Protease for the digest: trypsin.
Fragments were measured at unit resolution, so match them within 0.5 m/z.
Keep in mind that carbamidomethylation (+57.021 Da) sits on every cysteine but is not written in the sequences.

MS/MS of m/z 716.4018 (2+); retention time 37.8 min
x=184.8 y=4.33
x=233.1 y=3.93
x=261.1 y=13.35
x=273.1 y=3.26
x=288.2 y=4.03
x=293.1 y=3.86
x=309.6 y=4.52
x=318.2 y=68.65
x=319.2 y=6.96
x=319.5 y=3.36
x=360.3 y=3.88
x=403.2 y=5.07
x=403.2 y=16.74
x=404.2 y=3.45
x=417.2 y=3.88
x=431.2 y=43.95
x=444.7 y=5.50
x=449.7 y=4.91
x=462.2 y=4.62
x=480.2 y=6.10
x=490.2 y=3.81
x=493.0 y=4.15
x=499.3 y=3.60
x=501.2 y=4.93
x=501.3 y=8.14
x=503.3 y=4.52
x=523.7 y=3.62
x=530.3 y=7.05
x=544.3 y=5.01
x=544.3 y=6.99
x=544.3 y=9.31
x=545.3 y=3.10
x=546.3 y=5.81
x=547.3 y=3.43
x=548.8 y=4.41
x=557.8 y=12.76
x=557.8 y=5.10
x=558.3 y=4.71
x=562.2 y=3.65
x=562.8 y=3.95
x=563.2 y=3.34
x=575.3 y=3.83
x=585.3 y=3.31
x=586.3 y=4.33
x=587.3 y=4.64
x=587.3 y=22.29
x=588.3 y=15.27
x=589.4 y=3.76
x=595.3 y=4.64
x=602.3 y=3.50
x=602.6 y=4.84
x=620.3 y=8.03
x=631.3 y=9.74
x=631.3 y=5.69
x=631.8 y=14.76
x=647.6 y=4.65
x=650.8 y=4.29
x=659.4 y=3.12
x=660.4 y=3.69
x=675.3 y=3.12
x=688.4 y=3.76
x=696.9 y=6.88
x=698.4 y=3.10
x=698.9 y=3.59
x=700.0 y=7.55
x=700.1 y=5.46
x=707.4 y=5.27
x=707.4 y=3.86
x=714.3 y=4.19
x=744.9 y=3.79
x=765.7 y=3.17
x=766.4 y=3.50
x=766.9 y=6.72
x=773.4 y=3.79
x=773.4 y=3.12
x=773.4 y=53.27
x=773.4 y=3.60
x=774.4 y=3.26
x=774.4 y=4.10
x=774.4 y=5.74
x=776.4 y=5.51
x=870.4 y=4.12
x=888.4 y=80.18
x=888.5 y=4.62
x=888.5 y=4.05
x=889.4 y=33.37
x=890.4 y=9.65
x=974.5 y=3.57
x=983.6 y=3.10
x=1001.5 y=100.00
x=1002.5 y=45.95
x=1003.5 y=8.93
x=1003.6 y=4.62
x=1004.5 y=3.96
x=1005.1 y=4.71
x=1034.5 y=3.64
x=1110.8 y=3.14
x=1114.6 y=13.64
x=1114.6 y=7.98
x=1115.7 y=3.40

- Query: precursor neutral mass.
  1430.789 Da, which is the difference m/z − 1.00728 multiplied by 2.

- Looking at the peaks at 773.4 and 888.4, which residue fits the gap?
  The spacing comes out at 115.0. That corresponds to aspartate (D), residue mass 115.0.

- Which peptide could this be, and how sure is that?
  {"GLFIIDGEGK[GG]LR": "high"}

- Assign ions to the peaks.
  1001.5 [y8], 888.4 [y7], 318.2 [b3], 773.4 [y6], 1002.5 [y8 isotope], 431.2 [b4], 587.3 [y4], 403.2 [a4], 631.8 [y10^2+], 1114.6 [y9], 557.8 [y9^2+], 544.3 [b5], 501.3 [y8^2+], 530.3 [y3], 870.4 [y7-H2O], 288.2 [y2], 659.4 [b6], 545.3 [b5 isotope], 983.6 [y8-H2O]